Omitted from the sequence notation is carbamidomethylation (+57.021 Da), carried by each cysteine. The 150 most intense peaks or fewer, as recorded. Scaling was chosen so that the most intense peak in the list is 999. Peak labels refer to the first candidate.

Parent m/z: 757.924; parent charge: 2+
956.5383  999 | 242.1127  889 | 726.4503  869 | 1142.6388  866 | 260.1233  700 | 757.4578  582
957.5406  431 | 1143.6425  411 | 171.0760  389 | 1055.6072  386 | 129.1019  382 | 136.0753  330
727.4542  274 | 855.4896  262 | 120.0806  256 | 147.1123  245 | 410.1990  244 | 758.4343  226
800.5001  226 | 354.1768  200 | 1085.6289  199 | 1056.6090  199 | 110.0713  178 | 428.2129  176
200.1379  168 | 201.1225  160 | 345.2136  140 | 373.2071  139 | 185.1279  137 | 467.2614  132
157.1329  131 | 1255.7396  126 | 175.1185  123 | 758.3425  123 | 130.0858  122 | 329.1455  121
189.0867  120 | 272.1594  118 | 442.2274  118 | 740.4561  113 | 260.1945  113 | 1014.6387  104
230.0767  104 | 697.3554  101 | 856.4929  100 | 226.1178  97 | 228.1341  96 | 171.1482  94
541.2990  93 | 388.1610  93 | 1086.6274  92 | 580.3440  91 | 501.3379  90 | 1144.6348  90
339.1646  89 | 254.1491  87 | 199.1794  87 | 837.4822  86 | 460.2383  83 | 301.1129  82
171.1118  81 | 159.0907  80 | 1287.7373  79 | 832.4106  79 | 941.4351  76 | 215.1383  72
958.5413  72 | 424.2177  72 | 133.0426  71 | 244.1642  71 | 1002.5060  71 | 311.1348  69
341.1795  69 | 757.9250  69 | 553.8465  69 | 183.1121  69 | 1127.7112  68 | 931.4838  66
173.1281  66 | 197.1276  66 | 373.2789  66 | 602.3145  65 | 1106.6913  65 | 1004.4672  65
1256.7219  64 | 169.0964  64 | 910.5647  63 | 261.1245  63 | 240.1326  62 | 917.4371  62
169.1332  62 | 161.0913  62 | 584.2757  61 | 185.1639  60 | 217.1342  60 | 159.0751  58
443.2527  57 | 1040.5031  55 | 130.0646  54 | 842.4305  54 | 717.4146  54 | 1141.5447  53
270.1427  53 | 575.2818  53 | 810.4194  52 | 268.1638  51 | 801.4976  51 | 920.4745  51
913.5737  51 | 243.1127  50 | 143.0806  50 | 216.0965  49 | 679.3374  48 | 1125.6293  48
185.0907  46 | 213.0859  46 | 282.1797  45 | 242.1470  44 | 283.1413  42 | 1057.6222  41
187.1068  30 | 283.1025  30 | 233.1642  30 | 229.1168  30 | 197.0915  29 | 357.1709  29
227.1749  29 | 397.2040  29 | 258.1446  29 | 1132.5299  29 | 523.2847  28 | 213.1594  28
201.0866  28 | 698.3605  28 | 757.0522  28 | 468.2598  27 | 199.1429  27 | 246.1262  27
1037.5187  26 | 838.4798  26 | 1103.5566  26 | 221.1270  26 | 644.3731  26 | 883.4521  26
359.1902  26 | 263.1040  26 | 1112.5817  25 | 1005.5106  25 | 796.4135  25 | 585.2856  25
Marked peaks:
- 129.1019: y1-18
- 130.0858: y1-17
- 147.1123: y1
- 157.1329: internal-AL-28
- 159.0751: internal-SA
- 161.0913: a2
- 169.0964: internal-SV-18
- 171.0760: b2-18
- 173.1281: internal-LS-28
- 183.1121: internal-LS-18
- 185.1279: internal-AL
- 187.1068: internal-SV
- 189.0867: b2
- 199.1794: internal-LL-28
- 201.1225: internal-LS
- 226.1178: internal-PQ
- 227.1749: internal-LL
- 242.1127: b3-18
- 242.1470: internal-QL
- 254.1491: internal-SAL-18
- 260.1233: b3
- 260.1945: y2
- 261.1245: b3 13C
- 272.1594: internal-SAL
- 345.2136: a4
- 354.1768: internal-PQQ
- 359.1902: internal-SALS
- 373.2071: b4
- 373.2789: y3
- 442.2274: b5-18
- 460.2383: b5
- 467.2614: internal-PQQL
- 501.3379: y4
- 541.2990: b6-18
- 580.3440: internal-PQQLL
- 726.4503: y6
- 727.4542: y6 13C
- 757.9250: precursor(2+)
- 837.4822: y7-18
- 838.4798: y7-18 13C
- 855.4896: y7
- 856.4929: y7 13C
- 956.5383: y8
- 957.5406: y8 13C
- 958.5413: y8 13C2
- 1055.6072: y9
- 1056.6090: y9 13C
- 1142.6388: y10
- 1143.6425: y10 13C
Top candidate: TSALSVTEPQQLLK, 99%
Modifications: none | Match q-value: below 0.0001 | Source protein: G domain-containing protein (107980959, A0A7M7J2Y3) | Protein's organism: Nasonia vitripennis

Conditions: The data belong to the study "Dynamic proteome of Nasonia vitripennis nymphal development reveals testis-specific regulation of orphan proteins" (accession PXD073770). The sample derives from Nasonia vitripennis. Protein cleavage by trypsin. The mass spectrometer was Q Exactive HF.